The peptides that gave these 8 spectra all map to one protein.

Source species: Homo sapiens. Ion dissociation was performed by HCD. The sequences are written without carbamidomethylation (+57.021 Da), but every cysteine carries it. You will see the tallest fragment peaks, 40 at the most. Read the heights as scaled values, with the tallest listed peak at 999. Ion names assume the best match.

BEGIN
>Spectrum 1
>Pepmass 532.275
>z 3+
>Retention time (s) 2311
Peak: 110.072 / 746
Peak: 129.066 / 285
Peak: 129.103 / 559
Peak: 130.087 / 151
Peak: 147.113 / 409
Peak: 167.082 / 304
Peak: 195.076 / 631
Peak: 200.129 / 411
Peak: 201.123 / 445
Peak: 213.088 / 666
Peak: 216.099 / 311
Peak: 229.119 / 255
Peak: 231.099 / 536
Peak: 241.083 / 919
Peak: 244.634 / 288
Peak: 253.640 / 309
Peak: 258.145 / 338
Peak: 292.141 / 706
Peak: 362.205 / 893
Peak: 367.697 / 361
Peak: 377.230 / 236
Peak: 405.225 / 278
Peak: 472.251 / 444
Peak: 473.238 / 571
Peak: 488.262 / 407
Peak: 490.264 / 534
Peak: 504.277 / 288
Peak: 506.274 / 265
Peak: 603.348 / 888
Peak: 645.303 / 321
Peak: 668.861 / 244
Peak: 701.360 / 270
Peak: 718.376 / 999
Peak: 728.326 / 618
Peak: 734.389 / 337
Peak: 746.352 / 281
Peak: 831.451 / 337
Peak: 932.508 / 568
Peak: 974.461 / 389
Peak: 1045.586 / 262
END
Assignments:
Imm-H 110.072
y_1-H2O 129.103
y_1-NH3 130.087
y_1 147.113
internal LD-CO 201.123
internal QS 216.099
internal LD 229.119
a_2 231.099
b_2-H2O 241.083
y_2-NH3 258.145
internal PGH 292.141
y_3 362.205
internal PGHL 405.225
y_4-H2O 472.251
y_4-NH3 473.238
y_4 490.264
internal PGHLT 506.274
y_5 603.348
b_6-H2O 645.303
y_12²⁺ 668.861
y_6 718.376
b_7-H2O 746.352
y_8 932.508
b_9-H2O 974.461
y_9 1045.586
Proposed peptides:
1. EEPGHLTLDLQSQK | 99%

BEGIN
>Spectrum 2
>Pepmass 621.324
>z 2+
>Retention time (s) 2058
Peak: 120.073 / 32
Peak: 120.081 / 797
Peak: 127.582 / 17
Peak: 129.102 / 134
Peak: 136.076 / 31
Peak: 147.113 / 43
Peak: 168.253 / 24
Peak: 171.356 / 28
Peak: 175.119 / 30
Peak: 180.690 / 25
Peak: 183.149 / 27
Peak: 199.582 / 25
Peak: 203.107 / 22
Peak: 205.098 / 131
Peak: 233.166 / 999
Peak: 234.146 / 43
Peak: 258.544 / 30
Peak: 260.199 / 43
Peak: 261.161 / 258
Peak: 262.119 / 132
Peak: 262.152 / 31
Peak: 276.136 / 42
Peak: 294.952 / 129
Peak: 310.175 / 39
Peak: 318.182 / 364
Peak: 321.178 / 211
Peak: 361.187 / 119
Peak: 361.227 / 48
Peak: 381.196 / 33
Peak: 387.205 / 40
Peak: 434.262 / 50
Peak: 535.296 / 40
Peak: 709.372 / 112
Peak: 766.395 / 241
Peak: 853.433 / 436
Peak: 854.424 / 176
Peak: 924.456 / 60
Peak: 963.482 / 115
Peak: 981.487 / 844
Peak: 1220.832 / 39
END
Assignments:
Imm-F 120.081
y_1-H2O 129.102
y_1 147.113
internal FG 205.098
a_2 233.166
y_2 234.146
b_2 261.161
internal FGA 276.136
b_3 318.182
y_3 321.178
y_4 434.262
y_7 709.372
y_8 766.395
y_9 853.433
y_11-H2O 963.482
y_11 981.487
Proposed peptides:
1. LFGASGSSTISSK | 99%

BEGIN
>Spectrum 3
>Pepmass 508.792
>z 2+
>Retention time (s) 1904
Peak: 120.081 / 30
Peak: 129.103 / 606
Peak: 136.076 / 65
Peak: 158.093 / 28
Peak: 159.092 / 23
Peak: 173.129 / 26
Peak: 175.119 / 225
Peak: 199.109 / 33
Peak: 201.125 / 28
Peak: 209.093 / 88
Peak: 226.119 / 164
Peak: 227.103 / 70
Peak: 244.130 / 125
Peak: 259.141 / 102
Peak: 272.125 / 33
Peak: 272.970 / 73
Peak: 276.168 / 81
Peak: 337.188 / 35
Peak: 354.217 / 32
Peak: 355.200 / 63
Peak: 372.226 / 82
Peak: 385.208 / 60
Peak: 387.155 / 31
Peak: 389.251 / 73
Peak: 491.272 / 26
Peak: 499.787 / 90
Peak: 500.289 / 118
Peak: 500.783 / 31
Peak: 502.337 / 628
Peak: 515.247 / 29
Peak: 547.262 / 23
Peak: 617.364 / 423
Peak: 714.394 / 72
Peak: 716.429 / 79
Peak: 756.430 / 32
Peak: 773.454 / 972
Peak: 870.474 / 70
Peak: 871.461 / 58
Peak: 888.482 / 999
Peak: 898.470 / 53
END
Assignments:
y_1-NH3 158.093
y_1 175.119
b_2-H2O 226.119
b_2-NH3 227.103
b_2 244.130
y_2-NH3 259.141
internal DGV 272.125
y_2 276.168
y_3-NH3 372.226
internal GVDL 385.208
internal DGVD 387.155
y_3 389.251
p-H2O²⁺ 499.787
y_4 502.337
b_5 515.247
y_5 617.364
y_6 716.429
y_7-NH3 756.430
y_7 773.454
y_8-H2O 870.474
y_8-NH3 871.461
y_8 888.482
Proposed peptides:
1. KDGVDLITR | 99%

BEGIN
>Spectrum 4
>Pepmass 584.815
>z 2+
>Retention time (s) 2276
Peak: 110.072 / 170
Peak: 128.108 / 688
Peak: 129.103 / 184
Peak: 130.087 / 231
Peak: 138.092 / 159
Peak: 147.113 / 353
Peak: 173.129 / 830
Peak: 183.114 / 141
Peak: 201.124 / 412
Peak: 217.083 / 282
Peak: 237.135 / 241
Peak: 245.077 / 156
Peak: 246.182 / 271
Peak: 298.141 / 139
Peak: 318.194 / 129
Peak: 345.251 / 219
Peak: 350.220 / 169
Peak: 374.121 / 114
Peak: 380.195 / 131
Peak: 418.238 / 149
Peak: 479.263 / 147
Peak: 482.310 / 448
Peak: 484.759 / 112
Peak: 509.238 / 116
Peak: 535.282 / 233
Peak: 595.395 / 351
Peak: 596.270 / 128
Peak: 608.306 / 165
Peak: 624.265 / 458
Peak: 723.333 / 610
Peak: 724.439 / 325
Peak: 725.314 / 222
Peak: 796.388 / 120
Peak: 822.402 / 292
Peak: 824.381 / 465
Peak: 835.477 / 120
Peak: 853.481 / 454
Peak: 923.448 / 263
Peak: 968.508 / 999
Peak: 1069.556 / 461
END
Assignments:
Imm-H 110.072
y_1-H2O 129.103
y_1-NH3 130.087
y_1 147.113
a_2 173.129
b_2-H2O 183.114
b_2 201.124
internal TD 217.083
internal HV 237.135
internal DE 245.077
y_2 246.182
b_3-H2O 298.141
y_3 345.251
internal LHV 350.220
internal DEE 374.121
internal ELH 380.195
y_7-H2O²⁺ 418.238
internal ELHV 479.263
y_4 482.310
y_8²⁺ 484.759
internal EELH 509.238
y_9²⁺ 535.282
y_5 595.395
y_6 724.439
a_7 796.388
b_7 824.381
y_7-H2O 835.477
y_7 853.481
b_8 923.448
y_8 968.508
y_9 1069.556
Proposed peptides:
1. VTDEELHVVK | 99%

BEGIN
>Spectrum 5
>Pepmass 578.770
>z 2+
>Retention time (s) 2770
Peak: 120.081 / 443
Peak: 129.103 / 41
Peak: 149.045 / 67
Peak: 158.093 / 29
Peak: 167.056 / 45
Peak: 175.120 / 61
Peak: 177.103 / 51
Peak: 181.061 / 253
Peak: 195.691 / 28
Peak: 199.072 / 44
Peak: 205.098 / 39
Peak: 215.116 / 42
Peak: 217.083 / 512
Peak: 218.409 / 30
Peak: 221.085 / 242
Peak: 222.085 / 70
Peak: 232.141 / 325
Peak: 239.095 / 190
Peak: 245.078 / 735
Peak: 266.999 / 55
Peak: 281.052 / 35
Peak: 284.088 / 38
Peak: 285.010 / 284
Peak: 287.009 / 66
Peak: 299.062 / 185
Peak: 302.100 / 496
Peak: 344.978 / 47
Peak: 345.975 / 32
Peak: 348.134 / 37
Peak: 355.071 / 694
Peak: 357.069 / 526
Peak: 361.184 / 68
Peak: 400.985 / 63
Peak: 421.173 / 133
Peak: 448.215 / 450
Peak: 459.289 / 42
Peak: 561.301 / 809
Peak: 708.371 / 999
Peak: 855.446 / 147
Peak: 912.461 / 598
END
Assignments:
Imm-F 120.081
y_1-NH3 158.093
y_1 175.120
internal GF-CO 177.103
internal GF 205.098
y_2-NH3 215.116
a_2 217.083
y_2 232.141
b_2 245.078
b_3-H2O 284.088
b_3 302.100
y_3 361.184
y_4 448.215
y_5 561.301
y_6 708.371
y_7 855.446
y_8 912.461
Proposed peptides:
1. DEGFFLSEGR | 99%

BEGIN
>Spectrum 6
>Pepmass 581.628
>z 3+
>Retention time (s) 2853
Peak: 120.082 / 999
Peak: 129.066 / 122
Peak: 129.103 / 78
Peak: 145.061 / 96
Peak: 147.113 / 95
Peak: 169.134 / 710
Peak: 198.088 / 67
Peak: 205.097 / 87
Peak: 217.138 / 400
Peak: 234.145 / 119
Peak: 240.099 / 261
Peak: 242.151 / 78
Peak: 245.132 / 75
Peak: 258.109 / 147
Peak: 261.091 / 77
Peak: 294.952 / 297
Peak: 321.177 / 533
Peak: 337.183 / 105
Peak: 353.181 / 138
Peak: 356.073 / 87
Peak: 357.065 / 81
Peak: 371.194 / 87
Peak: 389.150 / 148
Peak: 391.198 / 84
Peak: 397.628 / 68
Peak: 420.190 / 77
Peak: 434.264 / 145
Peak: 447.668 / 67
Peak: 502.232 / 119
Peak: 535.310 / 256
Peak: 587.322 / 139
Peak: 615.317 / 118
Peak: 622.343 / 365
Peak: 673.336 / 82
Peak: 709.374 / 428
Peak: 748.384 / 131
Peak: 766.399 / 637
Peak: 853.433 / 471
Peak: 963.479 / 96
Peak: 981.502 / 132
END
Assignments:
Imm-F 120.082
internal GA 129.066
y_1-H2O 129.103
internal SG 145.061
y_1 147.113
internal FG 205.097
a_2 217.138
y_2 234.145
internal EQ-H2O 240.099
internal QL 242.151
b_2 245.132
internal EQ 258.109
internal ME 261.091
y_3 321.177
internal EQL-H2O 353.181
internal EQL 371.194
internal MEQ 389.150
y_4 434.264
b_4 502.232
y_5 535.310
a_5 587.322
b_5 615.317
y_6 622.343
y_7 709.374
y_8-H2O 748.384
y_8 766.399
y_9 853.433
y_11-H2O 963.479
y_11 981.502
Proposed peptides:
1. LMEQLFGASGSSTISSK | 99%

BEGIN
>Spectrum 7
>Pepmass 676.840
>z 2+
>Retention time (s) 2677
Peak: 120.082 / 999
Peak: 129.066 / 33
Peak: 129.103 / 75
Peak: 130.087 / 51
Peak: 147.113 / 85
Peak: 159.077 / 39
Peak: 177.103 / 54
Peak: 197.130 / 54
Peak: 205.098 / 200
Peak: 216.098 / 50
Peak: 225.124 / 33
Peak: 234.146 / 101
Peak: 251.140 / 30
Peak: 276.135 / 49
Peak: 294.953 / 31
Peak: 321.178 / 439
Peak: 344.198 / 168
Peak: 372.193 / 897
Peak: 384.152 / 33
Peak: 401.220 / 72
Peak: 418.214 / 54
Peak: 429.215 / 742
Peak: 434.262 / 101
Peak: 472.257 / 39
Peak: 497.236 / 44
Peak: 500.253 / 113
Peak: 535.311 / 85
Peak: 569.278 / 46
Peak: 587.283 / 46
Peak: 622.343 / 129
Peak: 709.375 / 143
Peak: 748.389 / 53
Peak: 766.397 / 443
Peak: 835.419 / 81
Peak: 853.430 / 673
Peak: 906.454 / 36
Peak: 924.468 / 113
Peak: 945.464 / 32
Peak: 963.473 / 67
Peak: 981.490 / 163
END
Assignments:
Imm-F 120.082
internal GA 129.066
y_1-H2O 129.103
y_1-NH3 130.087
y_1 147.113
internal AS 159.077
internal FG-CO 177.103
a_2 197.130
internal FG 205.098
internal GAS 216.098
b_2 225.124
y_2 234.146
internal FGA 276.135
y_3 321.178
a_3 344.198
b_3 372.193
a_4 401.220
y_9-H2O²⁺ 418.214
b_4 429.215
y_4 434.262
a_5 472.257
b_5 500.253
y_5 535.311
b_6-H2O 569.278
b_6 587.283
y_6 622.343
y_7 709.375
y_8-H2O 748.389
y_8 766.397
y_9-H2O 835.419
y_9 853.430
y_10-H2O 906.454
y_10 924.468
y_11-H2O 963.473
y_11 981.490
Proposed peptides:
1. [Gln->pyro-Glu]-QLFGASGSSTISSK | 99%

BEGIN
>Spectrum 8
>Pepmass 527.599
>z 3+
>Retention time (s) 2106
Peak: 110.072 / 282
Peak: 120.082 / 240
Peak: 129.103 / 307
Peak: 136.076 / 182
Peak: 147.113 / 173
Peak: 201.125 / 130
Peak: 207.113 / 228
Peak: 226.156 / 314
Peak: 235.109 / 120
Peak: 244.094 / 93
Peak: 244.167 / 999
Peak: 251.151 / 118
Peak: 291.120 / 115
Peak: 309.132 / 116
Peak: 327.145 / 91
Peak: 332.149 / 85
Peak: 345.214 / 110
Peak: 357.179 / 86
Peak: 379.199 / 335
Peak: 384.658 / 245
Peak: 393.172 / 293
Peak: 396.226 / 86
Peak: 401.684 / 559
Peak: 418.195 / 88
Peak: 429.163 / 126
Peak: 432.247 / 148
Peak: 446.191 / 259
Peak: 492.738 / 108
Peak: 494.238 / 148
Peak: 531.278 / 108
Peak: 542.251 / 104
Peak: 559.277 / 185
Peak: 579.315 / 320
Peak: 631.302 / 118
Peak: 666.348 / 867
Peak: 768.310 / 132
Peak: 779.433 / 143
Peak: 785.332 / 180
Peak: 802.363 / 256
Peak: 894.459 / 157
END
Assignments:
Imm-H 110.072
Imm-F 120.082
y_1-H2O 129.103
y_1 147.113
internal IS 201.125
internal SF-CO 207.113
y_2-H2O 226.156
internal SF 235.109
internal QD 244.094
y_2 244.167
internal HL 251.151
b_3-H2O 291.120
b_3 309.132
internal GHH 332.149
y_3 345.214
internal LQD 357.179
b_7-NH3²⁺ 393.172
b_7²⁺ 401.684
a_4 418.195
b_4-NH3 429.163
y_4 432.247
b_4 446.191
b_9-H2O²⁺ 492.738
internal HLQD 494.238
a_5 531.278
b_5-NH3 542.251
b_5 559.277
y_5 579.315
y_6 666.348
y_7 779.433
b_7-NH3 785.332
b_7 802.363
y_8 894.459
Proposed peptides:
1. NGHHLQDISFSTPK | 99%

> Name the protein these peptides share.
Lebercilin (LCA5, Q86VQ0).

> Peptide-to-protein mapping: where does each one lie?
EEPGHLTLDLQSQK (359-372), VTDEELHVVK (393-402), NGHHLQDISFSTPK (520-533), KDGVDLITR (589-597), LMEQLFGASGSSTISSK (604-620), QLFGASGSSTISSK (607-620), LFGASGSSTISSK (608-620), DEGFFLSEGR (654-663).

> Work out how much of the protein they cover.
The covered part amounts to 74 of 697 residues (11%).